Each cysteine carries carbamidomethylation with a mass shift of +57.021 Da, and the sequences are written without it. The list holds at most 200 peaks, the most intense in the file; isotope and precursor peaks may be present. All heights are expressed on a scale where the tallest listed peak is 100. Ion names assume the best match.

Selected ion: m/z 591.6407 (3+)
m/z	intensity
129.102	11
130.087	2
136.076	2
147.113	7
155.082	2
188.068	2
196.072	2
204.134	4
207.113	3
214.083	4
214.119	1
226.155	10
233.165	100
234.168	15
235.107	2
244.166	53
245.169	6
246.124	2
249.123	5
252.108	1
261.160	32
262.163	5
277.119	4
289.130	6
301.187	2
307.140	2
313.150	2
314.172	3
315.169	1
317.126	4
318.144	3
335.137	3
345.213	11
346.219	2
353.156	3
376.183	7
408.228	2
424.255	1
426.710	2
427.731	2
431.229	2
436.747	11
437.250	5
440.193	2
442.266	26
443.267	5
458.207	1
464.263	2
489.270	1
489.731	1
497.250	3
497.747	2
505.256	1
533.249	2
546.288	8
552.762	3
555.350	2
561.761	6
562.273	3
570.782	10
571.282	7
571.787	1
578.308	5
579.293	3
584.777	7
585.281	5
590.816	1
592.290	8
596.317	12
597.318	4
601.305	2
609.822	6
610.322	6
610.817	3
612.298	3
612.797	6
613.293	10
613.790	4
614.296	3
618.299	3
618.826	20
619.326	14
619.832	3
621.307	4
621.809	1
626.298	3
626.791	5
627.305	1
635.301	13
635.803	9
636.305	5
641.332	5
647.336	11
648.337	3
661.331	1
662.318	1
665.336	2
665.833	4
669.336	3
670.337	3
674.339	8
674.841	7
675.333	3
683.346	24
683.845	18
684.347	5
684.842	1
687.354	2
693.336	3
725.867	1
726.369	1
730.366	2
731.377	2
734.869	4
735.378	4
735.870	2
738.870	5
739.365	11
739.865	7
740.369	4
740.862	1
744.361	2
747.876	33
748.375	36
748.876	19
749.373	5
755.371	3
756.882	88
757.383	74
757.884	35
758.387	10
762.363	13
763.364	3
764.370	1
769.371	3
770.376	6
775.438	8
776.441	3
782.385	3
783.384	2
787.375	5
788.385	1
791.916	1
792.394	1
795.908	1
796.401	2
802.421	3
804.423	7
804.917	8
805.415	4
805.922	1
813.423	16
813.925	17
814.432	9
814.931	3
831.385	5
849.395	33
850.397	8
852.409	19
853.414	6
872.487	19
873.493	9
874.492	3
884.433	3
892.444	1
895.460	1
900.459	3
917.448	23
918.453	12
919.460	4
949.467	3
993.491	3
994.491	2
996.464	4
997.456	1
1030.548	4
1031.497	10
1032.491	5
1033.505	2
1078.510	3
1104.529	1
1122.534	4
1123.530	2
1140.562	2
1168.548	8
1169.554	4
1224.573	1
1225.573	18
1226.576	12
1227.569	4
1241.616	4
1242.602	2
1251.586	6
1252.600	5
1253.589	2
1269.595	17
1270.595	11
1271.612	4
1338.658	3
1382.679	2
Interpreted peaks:
y1	147.113
y2	244.166
y3	345.213
y5	596.317
y7	782.385
y8	895.460
y11^2	618.826
y12^2	683.346
y13^2	756.882
y14^2	813.423
b2	261.160
b3	408.228
y1-H2O	129.102
y1-NH3	130.087
y2-H2O	226.155
y4-H2O	464.263
y5-H2O	578.308
y5-NH3	579.293
y6-H2O	693.336
y11-H2O^2	609.822
y12-H2O^2	674.339
y13-H2O^2	747.876
y13-NH3^2	748.375
y14-H2O^2	804.423
y14-NH3^2	804.917
a2	233.165
int(FE-CO)	249.123
int(NH)	252.108
int(FE)	277.119
int(NHT)	353.156
a2 M+1	234.168
y2 M+1	245.169
b2 M+1	262.163
y3 M+1	346.219
y5 M+1	597.318
y11-H2O^2 M+1	610.322
y11^2 M+1	619.326
y11^2 M+2	619.832
y12-H2O^2 M+1	674.841
y12^2 M+1	683.845
y12^2 M+2	684.347
y13-NH3^2 M+1	748.876
y13-NH3^2 M+2	749.373
y13^2 M+1	757.383
y13^2 M+2	757.884
y13^2 M+3	758.387
y7 M+1	783.384
y14-NH3^2 M+1	805.415
y14-NH3^2 M+2	805.922
y14^2 M+1	813.925
y14^2 M+2	814.432
y14^2 M+3	814.931
ID: FLFEGQRIADNHTPK, probability 99%
Formula: C80H121N23O23; Theoretical neutral mass: 1771.9006 Da; Precursor mass error: -0.2 ppm; Protein match: Small ubiquitin-related modifier 1 (SUMO1, P63165)

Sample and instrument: This one is from Homo sapiens. Sample details: strain: U2OS; treatment: hydroxyurea; time: 2 h; extract: His10-SUMO-2 conjugate purification (denaturing). The protein sample was treated with trypsin for digestion. Fragmented using HCD.